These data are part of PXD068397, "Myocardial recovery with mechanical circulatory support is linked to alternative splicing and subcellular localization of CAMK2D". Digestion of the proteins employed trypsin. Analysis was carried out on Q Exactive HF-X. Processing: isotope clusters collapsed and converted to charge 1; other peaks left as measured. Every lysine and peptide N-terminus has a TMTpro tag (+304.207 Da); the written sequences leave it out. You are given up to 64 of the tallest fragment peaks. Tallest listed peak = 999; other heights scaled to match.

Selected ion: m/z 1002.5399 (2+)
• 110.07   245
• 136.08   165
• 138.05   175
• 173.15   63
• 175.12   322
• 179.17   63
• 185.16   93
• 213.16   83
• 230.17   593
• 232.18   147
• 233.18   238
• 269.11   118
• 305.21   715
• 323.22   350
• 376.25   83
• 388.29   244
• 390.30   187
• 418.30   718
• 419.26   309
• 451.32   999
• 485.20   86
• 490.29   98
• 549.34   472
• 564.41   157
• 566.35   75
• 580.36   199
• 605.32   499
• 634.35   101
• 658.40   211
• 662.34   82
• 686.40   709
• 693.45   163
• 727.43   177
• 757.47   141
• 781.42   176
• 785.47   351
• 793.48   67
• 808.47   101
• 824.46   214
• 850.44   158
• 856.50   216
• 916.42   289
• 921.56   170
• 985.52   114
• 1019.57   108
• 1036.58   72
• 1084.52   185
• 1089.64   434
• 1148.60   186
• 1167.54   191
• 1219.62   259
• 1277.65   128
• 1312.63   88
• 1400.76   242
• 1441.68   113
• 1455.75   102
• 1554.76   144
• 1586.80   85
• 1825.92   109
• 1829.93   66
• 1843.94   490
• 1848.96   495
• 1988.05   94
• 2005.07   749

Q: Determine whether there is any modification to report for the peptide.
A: The answer is no.

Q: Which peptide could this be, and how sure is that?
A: LMHVAYEEFEK
P(correct): 99%
Lower-ranked matches: -

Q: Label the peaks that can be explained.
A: 110.07: Imm-H; 136.08: Imm-Y; 305.21: cleaved tag; 390.30: a1+; 418.30: b1+; 451.32: y1+; 549.34: b2+; 580.36: y2+; 658.40: a3+; 686.40: b3+; 727.43: y3+; 757.47: a4+; 785.47: b4+; 856.50: b5+; 985.52: y5+; 1019.57: b6+; 1148.60: b7+; 1219.62: y7+; 1277.65: b8+; 1455.75: y9+; 1586.80: y10+

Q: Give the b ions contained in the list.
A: b1, b2, b3, b4, b5, b6, b7 and b8.

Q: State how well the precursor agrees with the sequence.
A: m/z calculated: 1002.5414. Resulting error: -1.5 ppm.

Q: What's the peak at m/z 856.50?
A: That peak, m/z 856.50, is b5+: the first 5 residues (LMHVA), charge 1+.

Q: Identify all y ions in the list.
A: y1, y2, y3, y5, y7, y9 and y10.